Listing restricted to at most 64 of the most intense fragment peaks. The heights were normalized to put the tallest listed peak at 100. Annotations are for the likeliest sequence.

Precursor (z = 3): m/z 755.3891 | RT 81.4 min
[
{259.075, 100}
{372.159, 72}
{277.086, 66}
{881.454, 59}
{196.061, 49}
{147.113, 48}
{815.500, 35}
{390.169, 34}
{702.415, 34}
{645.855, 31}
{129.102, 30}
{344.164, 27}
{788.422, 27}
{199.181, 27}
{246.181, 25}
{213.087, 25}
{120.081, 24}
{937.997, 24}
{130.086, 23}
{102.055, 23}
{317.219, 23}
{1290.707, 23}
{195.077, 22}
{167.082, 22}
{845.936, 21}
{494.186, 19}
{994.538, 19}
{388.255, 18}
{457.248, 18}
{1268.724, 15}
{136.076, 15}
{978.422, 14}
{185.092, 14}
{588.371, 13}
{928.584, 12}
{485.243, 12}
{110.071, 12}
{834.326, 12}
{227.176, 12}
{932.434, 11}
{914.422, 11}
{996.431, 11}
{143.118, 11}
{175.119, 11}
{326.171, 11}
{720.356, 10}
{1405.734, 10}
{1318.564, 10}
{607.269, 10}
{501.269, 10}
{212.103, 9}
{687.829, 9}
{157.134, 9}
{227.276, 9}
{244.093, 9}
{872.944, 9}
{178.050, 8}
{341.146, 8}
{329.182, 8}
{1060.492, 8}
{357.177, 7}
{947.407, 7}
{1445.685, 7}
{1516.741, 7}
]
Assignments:
147.113  y1
246.181  y2
317.219  y3
388.255  y4
588.371  y6
702.415  y7
815.500  y8
928.584  y9
1268.724  y12
1405.734  y13
788.422  y15^2
845.936  y16^2
881.454  y17^2
937.997  y18^2
994.538  y19^2
277.086  b2
390.169  b3
996.431  b9
129.102  y1-18
130.086  y1-17
872.944  y17-17^2
213.087  b2-64
259.075  b2-18
326.171  b3-64
372.159  b3-18
485.243  b4-18
932.434  b9-64
978.422  b9-18
1318.564  b12-18
102.055  a1
199.181  LI-28 internal
212.103  PN internal
227.176  LI internal
244.093  NE internal
341.146  PNE internal
357.177  NEL internal
ID: EM[Oxidation]LIADGIDPNELLNSLAAVK with a sodium ion in place of a proton (+21.982 Da); the site is not settled (prob. 0.90)
Neutral mass: 2263.145 Da

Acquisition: Peptides were produced with trypsin as the protease. Fragmentation method: HCD.